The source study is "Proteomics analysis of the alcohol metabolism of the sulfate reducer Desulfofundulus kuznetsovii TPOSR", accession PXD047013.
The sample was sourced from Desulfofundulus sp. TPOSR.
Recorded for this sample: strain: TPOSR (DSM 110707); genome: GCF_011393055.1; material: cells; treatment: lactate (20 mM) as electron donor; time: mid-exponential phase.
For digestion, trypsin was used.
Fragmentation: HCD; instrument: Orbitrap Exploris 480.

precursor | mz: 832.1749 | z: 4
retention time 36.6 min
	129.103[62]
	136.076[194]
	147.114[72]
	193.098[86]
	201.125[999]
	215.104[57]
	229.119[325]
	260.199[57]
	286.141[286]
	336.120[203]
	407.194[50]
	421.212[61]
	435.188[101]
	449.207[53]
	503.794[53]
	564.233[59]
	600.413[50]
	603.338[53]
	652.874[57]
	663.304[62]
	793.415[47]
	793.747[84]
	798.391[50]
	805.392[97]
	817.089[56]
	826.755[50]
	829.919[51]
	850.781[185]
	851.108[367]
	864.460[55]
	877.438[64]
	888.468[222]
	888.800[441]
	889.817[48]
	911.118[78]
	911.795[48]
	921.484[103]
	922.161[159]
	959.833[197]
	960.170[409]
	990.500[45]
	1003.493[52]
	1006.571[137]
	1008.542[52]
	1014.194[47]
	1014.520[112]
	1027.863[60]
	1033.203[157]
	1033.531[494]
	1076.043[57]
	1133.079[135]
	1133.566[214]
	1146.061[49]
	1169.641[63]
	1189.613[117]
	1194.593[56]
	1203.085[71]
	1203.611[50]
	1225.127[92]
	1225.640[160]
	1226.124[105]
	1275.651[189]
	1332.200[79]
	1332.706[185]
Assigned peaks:
147.114 → y1
260.199 → y2
600.413 → y5
1006.571 → y9
503.794 → y9++
1169.641 → y10
1332.706 → y11
921.484 → y15++
1076.043 → y18++
1133.079 → y19++
1189.613 → y20++
793.415 → y20+++
1225.127 → y21++
817.089 → y21+++
1275.651 → y22++
850.781 → y22+++
1332.200 → y23++
888.468 → y23+++
959.833 → y25+++
1014.194 → y26+++
1033.203 → y27+++
229.119 → b2
286.141 → b3
449.207 → b4
564.233 → b5
663.304 → b6
877.438 → b8
129.103 → y1-H2O
201.125 → a2
421.212 → a4
215.104 → int DV
336.120 → int GYD
435.188 → int GYDV
136.076 → immonium Y
793.747 → y20+++ isotope
851.108 → y22+++ isotope
888.800 → y23+++ isotope
960.170 → y25+++ isotope
1014.520 → y26+++ isotope
1033.531 → y27+++ isotope
Sequence: DLGYDVITAINATHDRTHYYPGHDNLLIK [high, 99%]
Modified residues: none
Molecular formula: C149H225N41O46
Precursor error: +5.3 ppm
Intensity explained: 79%
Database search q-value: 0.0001
Measured neutral mass: 3324.670 Da
Order not fixed by the main ion series: D1-L2, A12-H14, D15-H18, P21-D24, N25-L27